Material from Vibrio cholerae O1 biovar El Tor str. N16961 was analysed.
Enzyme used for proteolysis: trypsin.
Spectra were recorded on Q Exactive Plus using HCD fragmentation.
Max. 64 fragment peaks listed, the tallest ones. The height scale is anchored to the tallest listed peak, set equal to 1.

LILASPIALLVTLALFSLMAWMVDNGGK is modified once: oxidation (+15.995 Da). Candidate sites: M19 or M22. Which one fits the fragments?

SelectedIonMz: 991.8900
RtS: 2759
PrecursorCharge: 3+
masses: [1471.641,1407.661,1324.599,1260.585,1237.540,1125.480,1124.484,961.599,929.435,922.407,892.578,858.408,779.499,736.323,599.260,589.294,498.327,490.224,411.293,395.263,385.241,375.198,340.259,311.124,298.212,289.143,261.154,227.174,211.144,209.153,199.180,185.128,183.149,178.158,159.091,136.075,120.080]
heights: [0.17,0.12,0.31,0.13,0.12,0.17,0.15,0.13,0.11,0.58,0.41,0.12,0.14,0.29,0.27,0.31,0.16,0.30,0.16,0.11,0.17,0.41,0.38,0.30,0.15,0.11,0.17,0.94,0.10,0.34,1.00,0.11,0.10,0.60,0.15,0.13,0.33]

So it is M22: LILASPIALLVTLALFSLMAWM[Oxidation]VDNGGK. The evidence from y7+ at 736.323 and y8+ at 922.407 fits M22 and not M19.

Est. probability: 99%
Fragment annotation:
120.080: immonium F
159.091: immonium W
183.149: int(PI-CO)
185.128: int(LA)
199.180: a2+
211.144: int(PI)
227.174: b2+
261.154: y3+
298.212: int(ILA)
340.259: b3+
375.198: y4+
385.241: int(ILAS)
395.263: int(PIAL)
411.293: b4+
490.224: y5+
498.327: b5+
589.294: y6+
736.323: y7+
779.499: b8+
858.408: y8-CH4SO+
892.578: b9+
922.407: y8+
1124.484: y10+
1125.480: y10+ M+1
1324.599: y12+
1407.661: y13-CH4SO+